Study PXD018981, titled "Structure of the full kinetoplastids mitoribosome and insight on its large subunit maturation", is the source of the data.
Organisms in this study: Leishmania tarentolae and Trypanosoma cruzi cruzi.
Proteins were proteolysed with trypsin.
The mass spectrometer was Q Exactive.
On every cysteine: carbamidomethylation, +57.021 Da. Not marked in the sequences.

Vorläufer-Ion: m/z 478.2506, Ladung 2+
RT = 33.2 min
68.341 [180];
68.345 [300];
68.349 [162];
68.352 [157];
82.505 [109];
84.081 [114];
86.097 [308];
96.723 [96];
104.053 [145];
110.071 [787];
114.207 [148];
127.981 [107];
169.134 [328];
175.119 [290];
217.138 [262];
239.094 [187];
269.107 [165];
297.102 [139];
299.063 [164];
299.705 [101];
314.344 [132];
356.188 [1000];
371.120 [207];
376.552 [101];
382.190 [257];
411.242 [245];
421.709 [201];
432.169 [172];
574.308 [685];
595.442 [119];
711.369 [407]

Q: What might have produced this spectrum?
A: IMHYVHR, 0.99

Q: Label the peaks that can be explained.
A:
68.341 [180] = n/a;
68.345 [300] = n/a;
68.349 [162] = n/a;
68.352 [157] = n/a;
82.505 [109] = n/a;
84.081 [114] = n/a;
86.097 [308] = imm. L/I;
96.723 [96] = n/a;
104.053 [145] = imm. M;
110.071 [787] = imm. H;
114.207 [148] = n/a;
127.981 [107] = n/a;
169.134 [328] = n/a;
175.119 [290] = y1;
217.138 [262] = a2;
239.094 [187] = n/a;
269.107 [165] = int MH;
297.102 [139] = n/a;
299.063 [164] = n/a;
299.705 [101] = n/a;
314.344 [132] = n/a;
356.188 [1000] = y5^2+;
371.120 [207] = n/a;
376.552 [101] = n/a;
382.190 [257] = b3;
411.242 [245] = y3;
421.709 [201] = y6^2+;
432.169 [172] = int MHY;
574.308 [685] = y4;
595.442 [119] = n/a;
711.369 [407] = y5

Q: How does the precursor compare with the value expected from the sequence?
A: That is an error of +0.9 ppm, since the calculated m/z is 478.2502.

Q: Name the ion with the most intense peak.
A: The signal at m/z 356.188 corresponds to y5^2+, namely the last 5 residues (HYVHR), charge 2+.

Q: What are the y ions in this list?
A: y1, y3, y4, y5 and y6.